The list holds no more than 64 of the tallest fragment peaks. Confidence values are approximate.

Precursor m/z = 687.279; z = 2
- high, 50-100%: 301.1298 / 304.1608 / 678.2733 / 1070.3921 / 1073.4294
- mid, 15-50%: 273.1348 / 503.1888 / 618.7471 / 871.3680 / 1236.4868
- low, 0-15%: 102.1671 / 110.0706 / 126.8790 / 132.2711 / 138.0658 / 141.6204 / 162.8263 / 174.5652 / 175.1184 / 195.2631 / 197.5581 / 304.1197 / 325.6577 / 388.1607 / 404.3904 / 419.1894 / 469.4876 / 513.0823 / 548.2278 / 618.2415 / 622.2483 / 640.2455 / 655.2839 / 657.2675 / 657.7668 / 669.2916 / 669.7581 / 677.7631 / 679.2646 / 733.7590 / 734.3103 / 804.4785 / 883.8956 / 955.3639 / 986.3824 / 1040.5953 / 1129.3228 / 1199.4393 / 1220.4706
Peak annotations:
y1: 175.1184
y2: 304.1608
y3: 419.1894
y4: 548.2278
y5: 734.3103
y6: 871.3680
y7: 986.3824
y8: 1073.4294
y9: 1236.4868
y9²⁺: 618.7471
b2: 301.1298
b3: 388.1607
b4: 503.1888
b5: 640.2455
b7: 955.3639
b8: 1070.3921
b9: 1199.4393
a2: 273.1348
precursor-H2O²⁺: 678.2733
immonium H: 110.0706
Potential peptides:
- HYSDHWEDER | 99%
Mods: none
Intensity explained: 85%
Backbone bonds with an ion: 9 of 9
Measured neutral mass: 1372.543 Da
Order taken from the database: none

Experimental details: Sample conditions: run type: standard. Fragmentation mode: HCD. These are synthetic peptides, not a digest.